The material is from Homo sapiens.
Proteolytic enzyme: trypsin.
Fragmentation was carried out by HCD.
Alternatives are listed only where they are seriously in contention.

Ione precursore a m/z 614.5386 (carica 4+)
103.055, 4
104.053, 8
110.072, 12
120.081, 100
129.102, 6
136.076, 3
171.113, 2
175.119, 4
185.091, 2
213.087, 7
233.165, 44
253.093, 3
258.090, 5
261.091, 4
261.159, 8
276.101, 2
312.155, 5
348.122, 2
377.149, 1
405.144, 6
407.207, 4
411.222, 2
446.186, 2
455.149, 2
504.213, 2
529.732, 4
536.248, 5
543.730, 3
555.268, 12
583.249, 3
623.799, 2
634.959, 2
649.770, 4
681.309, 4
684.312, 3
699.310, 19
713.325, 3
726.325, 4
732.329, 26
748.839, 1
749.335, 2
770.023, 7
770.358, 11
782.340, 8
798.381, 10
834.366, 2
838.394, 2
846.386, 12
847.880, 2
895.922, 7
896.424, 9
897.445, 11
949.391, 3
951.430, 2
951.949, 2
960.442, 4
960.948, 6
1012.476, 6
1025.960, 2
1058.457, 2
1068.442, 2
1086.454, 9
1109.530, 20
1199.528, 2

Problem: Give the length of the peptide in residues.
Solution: A total of 21 residues.

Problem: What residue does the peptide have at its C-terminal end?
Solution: R, arginine.

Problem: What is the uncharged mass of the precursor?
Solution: Take the m/z, subtract 1.00728, multiply what remains by 4, and you get 2454.125 Da.

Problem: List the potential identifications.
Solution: FLGSMEVKSDDHPDVVYETMR, 99%

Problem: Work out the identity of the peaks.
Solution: 120.081 -> immonium F | 233.165 -> a2 | 732.329 -> y19+++ | 1109.530 -> y9 | 699.310 -> y5 | 555.268 -> y9++ | 110.072 -> immonium H | 846.386 -> y14++ | 770.358 -> y20+++ isotope | 897.445 -> y7 | 798.381 -> y6 | 896.424 -> y15++ isotope | 104.053 -> immonium M | 782.340 -> y13++ | 261.159 -> b2 | 895.922 -> y15++ | 213.087 -> internal-PD | 770.023 -> y20+++ | 1012.476 -> y8 | 405.144 -> internal-GSME | 960.948 -> b17++ isotope | 312.155 -> internal-PDV | 536.248 -> b5 | 258.090 -> internal-GSM-H2O | 960.442 -> b17++ | 261.091 -> internal-ME | 407.207 -> y3 | 175.119 -> y1 | 681.309 -> y11++ | 136.076 -> immonium Y | 684.312 -> y17+++ | 253.093 -> internal-DH | 713.325 -> y18+++ | 455.149 -> internal-SDDH | 623.799 -> y10++ | 185.091 -> internal-PD-CO | 276.101 -> internal-GSM | 411.222 -> internal-PDVV | 1025.960 -> y17++ | 171.113 -> internal-LG | 348.122 -> internal-SME | 446.186 -> internal-KSDD